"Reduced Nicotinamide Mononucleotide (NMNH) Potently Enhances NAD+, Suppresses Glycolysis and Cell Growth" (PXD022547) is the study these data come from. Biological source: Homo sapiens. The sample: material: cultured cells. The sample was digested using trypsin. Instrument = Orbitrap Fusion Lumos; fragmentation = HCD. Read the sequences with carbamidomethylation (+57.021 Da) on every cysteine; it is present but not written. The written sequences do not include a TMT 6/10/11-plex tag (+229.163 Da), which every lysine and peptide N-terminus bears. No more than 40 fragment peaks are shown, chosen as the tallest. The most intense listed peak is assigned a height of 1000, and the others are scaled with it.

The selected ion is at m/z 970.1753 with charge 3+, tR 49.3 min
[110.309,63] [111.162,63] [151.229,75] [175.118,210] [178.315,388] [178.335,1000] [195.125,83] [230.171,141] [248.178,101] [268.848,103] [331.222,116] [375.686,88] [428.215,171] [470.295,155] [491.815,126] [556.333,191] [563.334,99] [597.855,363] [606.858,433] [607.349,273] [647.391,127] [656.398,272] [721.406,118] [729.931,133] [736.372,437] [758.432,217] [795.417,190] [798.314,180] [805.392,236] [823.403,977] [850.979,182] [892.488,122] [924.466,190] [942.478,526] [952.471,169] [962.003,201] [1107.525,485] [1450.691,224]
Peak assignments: 1107.525: y(9)+ | 606.858: b(7)++ | 597.855: b(7)-H2O++ | 656.398: b(8)++ | 1450.691: y(13)+ | 758.432: b(10)++ | 175.118: y(1)+ | 556.333: b(6)++ | 850.979: b(12)++ | 798.314: y(6)+ | 470.295: b(4)++ | 230.171: cleaved tag | 729.931: b(9)++ | 647.391: b(8)-H2O++ | 892.488: b(13)-H2O++ | 721.406: b(9)-NH3++
Possible peptides: {"QKHSATTVFGANTPIVSCNFDR": "highly likely, 90%"}
Mods: only the fixed ones
Error: -0.9 ppm
Bonds covered: 10 of 21
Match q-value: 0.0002
Stretches of unproven order: Q1-S4, A5-T6, A11-N12, P14-V16, S17-D21